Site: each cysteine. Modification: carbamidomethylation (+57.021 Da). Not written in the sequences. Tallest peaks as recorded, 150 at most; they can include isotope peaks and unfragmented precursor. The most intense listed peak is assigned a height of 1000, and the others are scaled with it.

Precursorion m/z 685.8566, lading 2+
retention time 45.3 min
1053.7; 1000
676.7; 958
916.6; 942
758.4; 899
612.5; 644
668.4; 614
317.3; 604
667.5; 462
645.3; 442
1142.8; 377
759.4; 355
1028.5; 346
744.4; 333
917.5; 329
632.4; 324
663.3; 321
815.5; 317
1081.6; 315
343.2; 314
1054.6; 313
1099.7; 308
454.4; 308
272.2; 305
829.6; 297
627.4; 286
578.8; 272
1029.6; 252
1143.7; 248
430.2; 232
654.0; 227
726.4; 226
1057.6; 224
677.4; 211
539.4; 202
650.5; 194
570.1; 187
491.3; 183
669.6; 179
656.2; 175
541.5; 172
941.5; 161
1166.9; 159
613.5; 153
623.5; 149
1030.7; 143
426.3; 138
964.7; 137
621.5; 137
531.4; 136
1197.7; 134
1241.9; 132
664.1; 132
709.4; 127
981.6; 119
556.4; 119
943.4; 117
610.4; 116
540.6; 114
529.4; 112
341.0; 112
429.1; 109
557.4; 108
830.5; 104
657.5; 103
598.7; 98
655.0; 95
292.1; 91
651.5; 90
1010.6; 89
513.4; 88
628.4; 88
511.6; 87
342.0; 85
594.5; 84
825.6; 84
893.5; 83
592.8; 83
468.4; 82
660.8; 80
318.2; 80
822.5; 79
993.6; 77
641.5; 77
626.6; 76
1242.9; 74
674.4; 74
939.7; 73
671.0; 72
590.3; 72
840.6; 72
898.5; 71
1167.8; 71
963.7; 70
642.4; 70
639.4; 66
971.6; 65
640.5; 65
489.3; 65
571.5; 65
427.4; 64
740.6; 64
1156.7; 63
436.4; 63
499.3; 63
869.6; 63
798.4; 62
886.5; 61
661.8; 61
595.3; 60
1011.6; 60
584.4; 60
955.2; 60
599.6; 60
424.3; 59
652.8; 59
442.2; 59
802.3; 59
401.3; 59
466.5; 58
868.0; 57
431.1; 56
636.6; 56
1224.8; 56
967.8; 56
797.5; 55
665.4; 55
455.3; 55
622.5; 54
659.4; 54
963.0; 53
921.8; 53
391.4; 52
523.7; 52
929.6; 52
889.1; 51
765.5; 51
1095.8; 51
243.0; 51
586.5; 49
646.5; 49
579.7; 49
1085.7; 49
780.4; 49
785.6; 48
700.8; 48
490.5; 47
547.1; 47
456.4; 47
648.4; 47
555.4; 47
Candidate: DVVNQAVNTSAPR
Conf.: 0.99
PTMs: none
Theoretical neutral mass: 1369.6950 Da
Intensity explained: 27%
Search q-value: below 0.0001
Neutral mass: 1369.699 Da
Residues the ladder does not order: D1-V2, P12-R13
Annotation: [(272.2, "y2"), (343.2, "y3"), (430.2, "y4"), (431.1, "y4 iso1"), (529.4, "y10(2+)"), (531.4, "y5"), (556.4, "b5"), (610.4, "b6-17"), (627.4, "b6"), (628.4, "b6 iso1"), (645.3, "y6"), (646.5, "y6 iso1"), (676.7, "prec-18(2+)"), (709.4, "b7-17"), (726.4, "b7"), (744.4, "y7"), (797.5, "y8-18"), (798.4, "y8-17"), (815.5, "y8"), (840.6, "b8"), (941.5, "b9"), (943.4, "y9"), (1010.6, "b10-18"), (1011.6, "b10-18 iso1"), (1028.5, "b10"), (1029.6, "b10 iso1"), (1057.6, "y10"), (1081.6, "b11-18"), (1099.7, "b11"), (1156.7, "y11")]

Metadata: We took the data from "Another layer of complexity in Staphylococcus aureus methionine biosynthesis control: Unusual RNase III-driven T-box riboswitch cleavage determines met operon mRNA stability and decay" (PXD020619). The sample was prepared from Staphylococcus aureus subsp. aureus str. Newman. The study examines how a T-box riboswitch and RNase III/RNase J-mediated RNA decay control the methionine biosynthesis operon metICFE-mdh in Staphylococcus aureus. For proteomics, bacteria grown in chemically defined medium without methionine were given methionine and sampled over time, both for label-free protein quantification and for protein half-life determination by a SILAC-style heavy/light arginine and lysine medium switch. Conditions of this sample: strain: Newman; material: cells; medium: chemically defined medium without methionine; treatment: methionine addition after methionine deprivation; dose: 10 mM methionine; time: 240 min after methionine addition; method: Orbitrap Elite, label-free. Digestion was done with trypsin. Fragmented using CID. Fragments were measured at unit resolution, so match them within 0.5 m/z.